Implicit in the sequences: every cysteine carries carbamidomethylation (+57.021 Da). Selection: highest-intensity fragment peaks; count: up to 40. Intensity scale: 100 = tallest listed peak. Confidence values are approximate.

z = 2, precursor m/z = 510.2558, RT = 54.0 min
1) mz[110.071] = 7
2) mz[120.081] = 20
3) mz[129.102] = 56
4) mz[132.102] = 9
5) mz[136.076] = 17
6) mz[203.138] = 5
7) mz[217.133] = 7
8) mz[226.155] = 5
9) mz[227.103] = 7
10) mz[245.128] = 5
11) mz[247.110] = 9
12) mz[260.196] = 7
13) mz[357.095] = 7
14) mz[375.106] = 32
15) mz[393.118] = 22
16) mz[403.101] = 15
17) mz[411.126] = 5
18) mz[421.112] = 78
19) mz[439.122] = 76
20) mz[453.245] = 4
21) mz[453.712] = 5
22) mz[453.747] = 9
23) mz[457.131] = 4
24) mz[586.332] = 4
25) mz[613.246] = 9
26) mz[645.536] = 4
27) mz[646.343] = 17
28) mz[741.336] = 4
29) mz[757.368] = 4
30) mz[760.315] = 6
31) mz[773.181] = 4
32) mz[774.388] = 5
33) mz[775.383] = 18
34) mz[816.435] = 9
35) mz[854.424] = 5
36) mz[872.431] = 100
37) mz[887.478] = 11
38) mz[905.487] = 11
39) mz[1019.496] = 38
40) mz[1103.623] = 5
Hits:
* FPEADAEKL, probability 0.99
Intensity explained: 31%
Protein match: Histone-lysine N-methyltransferase 2D (KMT2D, O14686)
Position in protein: 3556-3564
Measured neutral mass: 1018.497 Da
Order not shown by the fragments: A4-E7
Annotation: imm. F (120.081), y1 (132.102), a2 (217.133), b2 (245.128), y2 (260.196), internal PEADAE (613.246), y6 (646.343), y7-H2O (757.368), b7 (760.315), y7 (775.383), y8-H2O (854.424), y8 (872.431)

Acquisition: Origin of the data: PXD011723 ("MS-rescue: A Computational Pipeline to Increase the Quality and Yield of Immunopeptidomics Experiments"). The sample was sourced from Homo sapiens. The peptides were measured without protease digestion. The instrument used was Orbitrap Fusion Lumos.